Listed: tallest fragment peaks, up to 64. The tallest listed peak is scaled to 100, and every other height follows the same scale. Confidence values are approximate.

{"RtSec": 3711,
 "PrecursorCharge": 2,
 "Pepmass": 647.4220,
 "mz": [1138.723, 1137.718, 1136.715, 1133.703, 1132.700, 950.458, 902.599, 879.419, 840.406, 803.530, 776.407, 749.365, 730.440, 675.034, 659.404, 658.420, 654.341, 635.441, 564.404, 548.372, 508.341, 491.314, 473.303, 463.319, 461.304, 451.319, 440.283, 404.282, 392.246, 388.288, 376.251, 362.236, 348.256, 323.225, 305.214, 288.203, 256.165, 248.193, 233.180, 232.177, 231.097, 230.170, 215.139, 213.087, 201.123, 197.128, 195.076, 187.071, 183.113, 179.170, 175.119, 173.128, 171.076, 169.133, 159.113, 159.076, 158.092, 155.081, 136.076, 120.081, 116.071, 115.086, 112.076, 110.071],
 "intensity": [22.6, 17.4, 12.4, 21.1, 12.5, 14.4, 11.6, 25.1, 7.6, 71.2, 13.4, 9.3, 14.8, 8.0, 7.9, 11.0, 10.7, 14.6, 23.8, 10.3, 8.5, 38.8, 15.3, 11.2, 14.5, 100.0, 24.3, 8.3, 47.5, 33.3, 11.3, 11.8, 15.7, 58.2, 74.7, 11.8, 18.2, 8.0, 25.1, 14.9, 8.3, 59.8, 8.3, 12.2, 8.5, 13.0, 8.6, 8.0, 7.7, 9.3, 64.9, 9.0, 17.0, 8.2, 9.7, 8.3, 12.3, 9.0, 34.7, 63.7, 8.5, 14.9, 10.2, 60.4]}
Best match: (+304.21)-SVPAALK(+304.21) (0.95)
Molecular formula: C47[13C]14H106N10[15N]4O15
Calculated monoisotopic mass: 1292.8313 Da
Bonds covered: 5 of 6
From protein: Fibronectin type-III domain-containing protein 3A (FNDC3A, Q9Y2H6)
Position in protein: 1045-1051
Organism: Homo sapiens
Measured neutral mass: 1292.829 Da
Stretches of unproven order: P3-A4
Assignments: 256.165: int(AAL) | 305.214: whole tag | 392.246: b1 | 451.319: y1 | 463.319: a2 | 473.303: b2-H2O | 491.314: b2 | 564.404: y2 | 635.441: y3 | 659.404: b4 | 730.440: b5 | 803.530: y5 | 902.599: y6

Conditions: The sample was obtained from Homo sapiens. Proteins were cut into peptides with trypsin. Instrument: Orbitrap Exploris 480, HCD.